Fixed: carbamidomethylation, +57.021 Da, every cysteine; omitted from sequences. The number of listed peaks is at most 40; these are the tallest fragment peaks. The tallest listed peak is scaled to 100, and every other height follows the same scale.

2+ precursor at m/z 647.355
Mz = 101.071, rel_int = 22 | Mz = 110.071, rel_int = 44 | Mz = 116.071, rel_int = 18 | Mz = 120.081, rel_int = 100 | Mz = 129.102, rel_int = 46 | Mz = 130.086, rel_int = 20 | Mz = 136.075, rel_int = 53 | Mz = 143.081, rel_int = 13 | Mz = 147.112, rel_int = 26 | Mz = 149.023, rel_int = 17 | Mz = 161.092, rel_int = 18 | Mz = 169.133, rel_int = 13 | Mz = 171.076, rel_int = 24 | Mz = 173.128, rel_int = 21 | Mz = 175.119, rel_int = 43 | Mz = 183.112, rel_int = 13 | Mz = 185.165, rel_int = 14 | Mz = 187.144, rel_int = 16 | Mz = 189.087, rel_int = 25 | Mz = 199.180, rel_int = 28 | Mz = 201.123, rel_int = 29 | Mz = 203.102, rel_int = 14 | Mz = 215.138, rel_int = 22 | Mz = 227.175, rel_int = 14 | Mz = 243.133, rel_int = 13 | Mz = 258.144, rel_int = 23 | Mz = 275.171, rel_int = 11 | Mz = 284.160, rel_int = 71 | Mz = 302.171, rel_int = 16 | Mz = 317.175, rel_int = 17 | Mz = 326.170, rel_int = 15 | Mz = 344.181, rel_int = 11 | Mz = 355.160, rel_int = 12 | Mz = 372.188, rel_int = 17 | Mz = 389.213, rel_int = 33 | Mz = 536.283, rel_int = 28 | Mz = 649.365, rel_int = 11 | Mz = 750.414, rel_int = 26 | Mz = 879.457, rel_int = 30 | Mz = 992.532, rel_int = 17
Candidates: {"STLLETLFNQK": "99%"}
Monoisotopic mass: 1292.6976 Da
Bonds covered: 9 of 10
Protein: Septin-10 (SEPT10, A0A3Q0KDV9)
Organism: Schistosoma mansoni
Stretches of unproven order: S1-T2
Explained peaks:
ion	m/z
imm(Q)	101.071
imm(F)	120.081
y1-H2O	129.102
y1-NH3	130.086
y1	147.112
a2	161.092
b2-H2O	171.076
internal-TL-CO	187.144
b2	189.087
internal-LL-CO	199.180
internal-TL	215.138
internal-LL	227.175
internal-LE	243.133
y2-NH3	258.144
y2	275.171
b3-H2O	284.160
b3	302.171
internal-LET-H2O	326.170
internal-LET	344.181
y3-NH3	372.188
y3	389.213
y4	536.283
y5	649.365
y6	750.414
y7	879.457
y8	992.532

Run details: The analysed material came from Schistosoma mansoni. Conditions of this sample: material: male posterior third (back end); time: adult, 45 days after mouse infection; sex: male. Enzyme: trypsin.